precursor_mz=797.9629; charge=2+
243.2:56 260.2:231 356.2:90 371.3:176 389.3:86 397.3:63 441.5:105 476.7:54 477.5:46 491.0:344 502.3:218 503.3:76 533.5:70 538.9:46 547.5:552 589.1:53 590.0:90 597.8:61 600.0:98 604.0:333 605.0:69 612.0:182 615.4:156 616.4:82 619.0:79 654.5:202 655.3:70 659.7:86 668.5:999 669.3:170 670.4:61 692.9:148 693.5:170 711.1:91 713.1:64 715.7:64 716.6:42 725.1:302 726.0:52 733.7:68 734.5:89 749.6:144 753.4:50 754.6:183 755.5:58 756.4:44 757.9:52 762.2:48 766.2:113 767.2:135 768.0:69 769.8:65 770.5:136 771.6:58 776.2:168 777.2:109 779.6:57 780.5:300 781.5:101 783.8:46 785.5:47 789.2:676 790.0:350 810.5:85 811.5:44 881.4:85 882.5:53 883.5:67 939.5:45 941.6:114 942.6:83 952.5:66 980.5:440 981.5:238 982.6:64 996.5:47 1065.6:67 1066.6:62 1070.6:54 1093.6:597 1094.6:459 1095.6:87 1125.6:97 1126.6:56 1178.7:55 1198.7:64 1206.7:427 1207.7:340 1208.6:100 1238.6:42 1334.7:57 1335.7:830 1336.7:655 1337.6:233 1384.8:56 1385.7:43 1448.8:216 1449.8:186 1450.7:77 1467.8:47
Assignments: 260.2 y2+, 389.3 y3+, 502.3 y4+, 615.4 y5+, 785.5 y7+, 941.6 y8+, 1070.6 y9+, 1198.7 y10+, 600.0 y10++, 1384.8 y12+, 692.9 y12++, 749.6 y13++, 397.3 b4+, 810.5 b7+, 881.4 b8+, 980.5 b9+, 491.0 b9++, 1093.6 b10+, 547.5 b10++, 1206.7 b11+, 604.0 b11++, 1335.7 b12+, 668.5 b12++, 1448.8 b13+, 725.1 b13++, 243.2 y2-NH3+, 952.5 a9+, 1065.6 a10+, 1178.7 a11+, 789.2 p-H2O++, 503.3 y4+ 13C, 616.4 y5+ 13C, 811.5 b7+ 13C, 882.5 b8+ 13C, 942.6 y8+ 13C, 981.5 b9+ 13C, 1094.6 b10+ 13C, 1207.7 b11+ 13C, 1336.7 b12+ 13C, 1385.7 y12+ 13C, 1449.8 b13+ 13C
Interpretation: PLGEQERAVILELK 0.99
Precursor error: +1.4 ppm | Share of listed intensity explained: 64% | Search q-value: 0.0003 | Measured neutral mass: 1593.911 Da | Order not shown by the fragments: G3-E4

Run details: Recorded for this sample: run type: standard; material: synthetic tryptic peptide pool. Fragment spectra were generated by CID and measured on Orbitrap Fusion ETD. Low-resolution MS/MS; allow 0.5 m/z on fragment masses. Sample: chemically synthesised peptides.